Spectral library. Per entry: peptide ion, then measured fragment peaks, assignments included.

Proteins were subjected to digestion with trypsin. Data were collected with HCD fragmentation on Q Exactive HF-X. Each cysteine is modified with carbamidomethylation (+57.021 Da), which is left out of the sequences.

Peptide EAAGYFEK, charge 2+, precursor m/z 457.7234
102.057;0.221 <a1>,
104.055;0.316,
110.073;0.142,
120.083;0.313 <immonium F>,
129.104;0.553 <y1-H2O>,
130.088;0.348 <y1-NH3>,
136.078;0.454 <immonium Y>,
147.115;0.671 <y1>,
155.084;0.293,
167.084;0.193,
172.074;0.258,
173.095;0.247 <a2>,
175.121;0.264,
183.079;0.162 <b2-H2O>,
203.105;0.220,
215.142;0.460,
217.085;0.186,
226.122;0.172,
239.117;0.294,
243.137;0.231,
254.118;0.146 <b3-H2O>,
258.149;0.145 <y2-H2O>,
278.157;0.228,
285.160;0.209,
373.215;0.147,
423.230;0.237 <y3>,
425.736;0.325,
454.211;0.156,
525.777;1.000,
532.318;0.175,
581.294;0.177,
586.297;0.145 <y4>,
590.305;0.461,
611.408;0.134,
631.386;0.354,
639.405;0.209,
643.317;0.366 <y5>,
661.373;0.214,
686.352;0.134,
714.358;0.199 <y6>
Confidence: near certain, 99%

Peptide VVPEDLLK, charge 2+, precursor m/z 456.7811
103.056;0.018,
120.083;1.000,
129.104;0.067 <y1-H2O>,
130.088;0.050 <y1-NH3>,
143.120;0.030,
145.099;0.025,
147.115;0.087 <y1>,
155.084;0.020,
171.116;0.026,
171.152;0.393 <a2>,
199.147;0.127 <b2>,
267.153;0.466,
270.113;0.027,
294.186;0.027,
295.148;0.064,
300.949;0.036,
333.144;0.140,
342.134;0.069 <internal-PED>,
351.156;0.038,
351.208;0.114,
357.710;0.345 <y6++>,
373.287;0.024 <y3>,
379.149;0.068,
383.738;0.028,
397.163;0.027,
427.224;0.030,
446.209;0.056,
474.204;0.042,
488.315;0.039 <y4>,
517.342;0.033,
540.309;0.040,
563.290;0.078,
568.308;0.042 <internal-PEDLL>,
602.298;0.036,
616.413;0.027,
617.358;0.032 <y5>,
620.312;0.630,
643.351;0.033,
714.414;0.389 <y6>,
767.383;0.216
Confidence: near certain, 99%

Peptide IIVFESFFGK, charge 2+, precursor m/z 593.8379
106.719;0.025,
120.083;0.133 <immonium F>,
129.104;0.080 <y1-H2O>,
130.088;0.022 <y1-NH3>,
136.078;0.106,
147.115;0.038 <y1>,
159.078;0.027,
185.168;0.104 <internal-IV-CO>,
187.147;0.029,
199.183;1.000 <a2>,
200.205;0.022,
204.138;0.081 <y2>,
213.163;0.052 <internal-IV>,
219.152;0.094 <internal-VF-CO>,
227.179;0.563 <b2>,
247.148;0.069 <internal-VF>,
272.176;0.039,
277.123;0.044 <internal-FE>,
300.915;0.034,
300.958;0.027,
326.249;0.053 <b3>,
346.144;0.028 <internal-FES-H2O>,
351.208;0.187 <y3>,
364.157;0.036 <internal-FES>,
376.191;0.026 <internal-VFE>,
463.231;0.036,
493.218;0.026,
498.277;0.079 <y4>,
511.229;0.031 <internal-FESF>,
585.310;0.142 <y5>,
610.292;0.035,
617.411;0.036,
618.413;0.046,
696.343;0.033 <y6-H2O>,
714.355;0.163 <y6>,
775.355;0.047,
861.426;0.364 <y7>,
864.549;0.029,
960.496;0.614 <y8>,
1073.581;0.061 <y9>
Confidence: near certain, 99%

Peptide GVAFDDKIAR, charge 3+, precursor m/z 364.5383
102.057;0.049,
104.055;0.078,
107.051;0.027,
110.073;0.078,
120.083;0.555 <immonium F>,
129.104;1.000 <a2>,
130.052;0.039,
130.089;0.034,
136.078;0.121,
147.115;0.057,
157.099;0.170 <b2>,
175.121;0.108 <y1>,
187.092;0.033,
191.121;0.381 <internal-AF-CO>,
199.074;0.069,
204.138;0.038,
219.116;0.102 <internal-AF>,
226.122;0.026,
246.159;0.076 <y2>,
263.108;0.046 <internal-FD>,
288.207;0.026,
301.689;0.111 <y5++>,
315.189;0.034,
334.143;0.033 <internal-AFD>,
350.150;0.026,
351.207;0.032,
359.202;0.113 <y6++>,
359.246;0.121 <y3>,
368.160;0.035,
432.739;0.241 <y7++>,
451.233;0.030,
465.252;0.047,
468.257;0.296 <y8++>,
487.342;0.142 <y4>,
580.269;0.025,
596.294;0.081,
600.247;0.025,
602.371;0.146 <y5>,
717.399;0.353 <y6>,
864.467;0.029 <y7>
Confidence: near certain, 99%

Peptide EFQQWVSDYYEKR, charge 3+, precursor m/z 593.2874
101.073;0.533 <immonium Q>,
104.055;0.263,
120.083;0.939 <immonium F>,
129.104;0.383,
130.088;0.610,
136.078;0.663 <immonium Y>,
159.095;0.344 <immonium W>,
175.108;0.520,
185.095;0.308,
203.105;0.421,
231.117;1.000,
249.128;0.640 <a2>,
256.134;0.320,
258.164;0.317,
259.114;0.385 <b2-H2O>,
300.936;0.306,
303.219;0.304 <y2>,
309.186;0.434,
387.173;0.620 <b3-H2O>,
395.151;0.302,
432.264;0.402 <y3>,
480.731;0.789 <y7++>,
530.266;0.614 <y8++>,
560.291;0.334,
595.331;0.260 <y4>,
623.307;0.360 <y9++>,
678.828;0.698 <y10-NH3++>,
710.365;0.319,
711.359;0.488,
732.362;0.281,
742.857;0.342 <y11-NH3++>,
758.392;0.359 <y5>,
782.424;0.310,
809.426;0.264,
810.436;0.455,
873.425;0.301 <y6>,
911.474;0.302,
960.456;0.939 <y7>,
982.508;0.725,
1059.526;0.284 <y8>
Confidence: near certain, 99%